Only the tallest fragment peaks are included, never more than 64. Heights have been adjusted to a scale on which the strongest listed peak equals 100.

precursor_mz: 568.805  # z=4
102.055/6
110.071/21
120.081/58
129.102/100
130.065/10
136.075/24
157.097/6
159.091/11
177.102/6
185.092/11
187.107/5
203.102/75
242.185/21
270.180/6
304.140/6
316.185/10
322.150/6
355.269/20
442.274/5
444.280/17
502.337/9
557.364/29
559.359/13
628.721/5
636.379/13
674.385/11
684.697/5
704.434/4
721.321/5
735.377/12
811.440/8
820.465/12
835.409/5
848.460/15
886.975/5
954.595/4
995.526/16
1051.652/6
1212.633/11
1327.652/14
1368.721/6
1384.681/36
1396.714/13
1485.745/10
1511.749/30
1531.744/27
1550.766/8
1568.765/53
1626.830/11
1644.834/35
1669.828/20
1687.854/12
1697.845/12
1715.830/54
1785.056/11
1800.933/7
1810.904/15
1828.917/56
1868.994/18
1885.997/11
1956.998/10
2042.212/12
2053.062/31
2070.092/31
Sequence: SPHGKDLLFKDSADGFLKIPS, probability 99%
Modifications: none
Formula: C104H162N26O31
Cleavages seen: 12 of 20
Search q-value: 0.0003
Source protein: Serotransferrin (TF, Q29443)
Location: 310-330
Taxon: Bos taurus
Residues the ladder does not order: S1-P2, G4-L7, K10-A13, P20-S21
Peaks accounted for: 203.102 is y2; 316.185 is y3; 444.280 is y4; 557.364 is y5; 704.434 is y6; 185.092 is b2; 322.150 is b3; 735.377 is b7; 848.460 is b8; 995.526 is b9; 1396.714 is b13; 1511.749 is b14; 1568.765 is b15; 1715.830 is b16; 1828.917 is b17; 1956.998 is b18; 2070.092 is b19; 270.180 is y5-H2O 2+; 304.140 is b3-H2O; 1550.766 is b15-H2O; 1810.904 is b17-H2O; 2053.062 is b19-NH3; 157.097 is a2; 820.465 is a8; 1368.721 is a13; 1800.933 is a17; 242.185 is int. LK; 355.269 is int. LKI; 502.337 is int. LLFK; 110.071 is imm H; 120.081 is imm F

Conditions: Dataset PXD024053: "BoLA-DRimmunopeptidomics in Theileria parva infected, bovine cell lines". Origin (species): Bos taurus. Proteolytic digestion was not part of the sample preparation.